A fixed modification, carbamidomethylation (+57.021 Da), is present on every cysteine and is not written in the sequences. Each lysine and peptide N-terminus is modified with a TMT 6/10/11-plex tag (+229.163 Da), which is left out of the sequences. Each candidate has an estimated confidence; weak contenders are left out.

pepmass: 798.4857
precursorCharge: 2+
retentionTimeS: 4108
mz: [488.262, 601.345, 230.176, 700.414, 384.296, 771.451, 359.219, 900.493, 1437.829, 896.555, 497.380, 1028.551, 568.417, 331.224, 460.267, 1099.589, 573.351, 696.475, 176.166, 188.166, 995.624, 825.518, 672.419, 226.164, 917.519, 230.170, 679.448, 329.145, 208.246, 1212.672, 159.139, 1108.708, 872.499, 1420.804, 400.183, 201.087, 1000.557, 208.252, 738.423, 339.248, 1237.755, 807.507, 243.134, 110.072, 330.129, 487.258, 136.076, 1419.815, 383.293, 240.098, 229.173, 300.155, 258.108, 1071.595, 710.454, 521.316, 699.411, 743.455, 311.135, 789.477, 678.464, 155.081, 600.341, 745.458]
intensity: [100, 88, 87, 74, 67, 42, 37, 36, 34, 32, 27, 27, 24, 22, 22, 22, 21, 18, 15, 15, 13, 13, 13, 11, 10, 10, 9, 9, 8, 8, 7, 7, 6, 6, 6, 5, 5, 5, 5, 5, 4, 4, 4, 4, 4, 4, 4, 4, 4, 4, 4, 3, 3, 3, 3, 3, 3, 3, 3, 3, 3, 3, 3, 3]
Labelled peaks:
230.170 tag ion
331.224 a1
359.219 b1
460.267 a2
488.262 b2
573.351 a3
601.345 b3
789.477 parent-H2O++
995.624 y4
1108.708 y5
1237.755 y6
Top candidate: EELDKFK
Assignment confidence: fair, 65%
Other candidates: something else (speculative, 35%)
Neutral mass: 1594.957 Da

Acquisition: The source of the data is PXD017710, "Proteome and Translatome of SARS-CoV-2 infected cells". Biological source: Homo sapiens. Sample conditions: run type: fraction series; material: cells; fraction: 2. Proteins were proteolysed with trypsin. Run on Q Exactive HF, fragmented with HCD.